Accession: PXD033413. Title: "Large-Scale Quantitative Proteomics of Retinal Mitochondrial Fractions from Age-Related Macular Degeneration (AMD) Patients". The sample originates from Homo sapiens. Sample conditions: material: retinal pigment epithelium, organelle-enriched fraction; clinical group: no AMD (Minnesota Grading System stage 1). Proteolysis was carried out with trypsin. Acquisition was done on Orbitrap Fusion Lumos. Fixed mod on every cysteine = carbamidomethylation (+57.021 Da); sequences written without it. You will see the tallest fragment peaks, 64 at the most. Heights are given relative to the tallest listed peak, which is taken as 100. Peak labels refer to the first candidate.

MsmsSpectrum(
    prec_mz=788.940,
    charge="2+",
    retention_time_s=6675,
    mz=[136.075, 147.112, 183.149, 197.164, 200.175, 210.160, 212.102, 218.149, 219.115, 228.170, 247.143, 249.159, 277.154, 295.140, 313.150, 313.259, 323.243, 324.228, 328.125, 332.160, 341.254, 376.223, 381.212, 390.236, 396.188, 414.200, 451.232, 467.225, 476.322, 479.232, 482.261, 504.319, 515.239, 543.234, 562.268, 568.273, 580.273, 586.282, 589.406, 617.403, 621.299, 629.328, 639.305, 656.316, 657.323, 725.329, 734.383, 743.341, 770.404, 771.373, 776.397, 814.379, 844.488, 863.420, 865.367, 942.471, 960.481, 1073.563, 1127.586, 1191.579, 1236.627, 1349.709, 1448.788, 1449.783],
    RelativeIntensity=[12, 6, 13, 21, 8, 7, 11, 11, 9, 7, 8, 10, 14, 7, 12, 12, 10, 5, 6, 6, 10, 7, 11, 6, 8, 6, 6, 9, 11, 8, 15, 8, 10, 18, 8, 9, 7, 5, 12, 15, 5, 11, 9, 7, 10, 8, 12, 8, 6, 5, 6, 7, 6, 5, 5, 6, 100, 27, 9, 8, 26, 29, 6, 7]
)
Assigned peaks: 147.11 y1 +K; 218.15 y2 +A; 381.21 y3 +Y; 482.26 y4 +T; 629.33 y5 +F; 776.40 y6 +F; 863.42 y7 +S; 960.48 y8 +P; 1073.56 y9 +L; 1236.63 y10 +Y; 1349.71 y11 +L; 1448.79 y12 +V; 228.17 b2 +KV; 341.25 b3 +L; 504.32 b4 +Y; 617.40 b5 +L; 942.47 y8-H2O; 210.16 b2-H2O; 323.24 b3-H2O; 324.23 b3-NH3; 200.18 a2; 313.26 a3; 476.32 a4; 589.41 a5; 249.16 int. LY-CO; 277.15 int. LY; 332.16 int. PSF; 376.22 int. VLY; 390.24 int. LYL; 396.19 int. FFT; 580.27 int. PSFFT; 743.34 int. PSFFTY; 136.08 imm Y; 1449.78 y12 M+1
Sequence: KVLYLPSFFTYAK (very strong, 99%)
Modified residues: none | Intensity explained: 63% | Protein match: Mitochondrial carrier homolog 1 (MTCH1, Q9NZJ7) | Protein positions: 125-137 | Protein's organism: Homo sapiens | Observed mass: 1575.865 Da | Residues the ladder does not order: none